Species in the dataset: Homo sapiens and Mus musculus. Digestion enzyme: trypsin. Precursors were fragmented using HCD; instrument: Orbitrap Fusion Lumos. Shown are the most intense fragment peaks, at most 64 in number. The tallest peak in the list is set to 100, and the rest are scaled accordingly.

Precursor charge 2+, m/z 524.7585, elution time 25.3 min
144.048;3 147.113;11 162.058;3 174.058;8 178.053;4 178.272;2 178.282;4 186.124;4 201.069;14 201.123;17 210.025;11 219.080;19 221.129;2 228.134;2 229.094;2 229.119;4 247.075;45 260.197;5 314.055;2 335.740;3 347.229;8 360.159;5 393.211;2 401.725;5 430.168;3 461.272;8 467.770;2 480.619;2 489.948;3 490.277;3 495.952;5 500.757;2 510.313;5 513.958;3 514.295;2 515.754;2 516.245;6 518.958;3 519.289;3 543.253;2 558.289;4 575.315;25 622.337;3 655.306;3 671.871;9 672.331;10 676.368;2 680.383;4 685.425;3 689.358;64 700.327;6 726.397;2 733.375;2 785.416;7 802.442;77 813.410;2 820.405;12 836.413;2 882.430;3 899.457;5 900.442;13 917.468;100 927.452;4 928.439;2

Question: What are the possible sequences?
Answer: MDLNNNSLK (prob. 99%)

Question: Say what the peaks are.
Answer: 917.468 -> y8+, 802.442 -> y7+, 689.358 -> y6+, 247.075 -> b2+, 575.315 -> y5+, 219.080 -> a2+, 201.123 -> int(SL), 900.442 -> y8-NH3+, 147.113 -> y1+, 672.331 -> y6-NH3+, 461.272 -> y4+, 347.229 -> y3+, 785.416 -> y7-NH3+, 516.245 -> prec-NH3++, 360.159 -> b3+, 899.457 -> y8-H2O+, 260.197 -> y2+, 401.725 -> y7++, 229.119 -> int(DL), 558.289 -> y5-NH3+, 430.168 -> int(NNNS), 229.094 -> int(NN), 393.211 -> y7-NH3++, 228.134 -> int(LN), 515.754 -> prec-H2O++

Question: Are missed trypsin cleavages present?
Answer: No.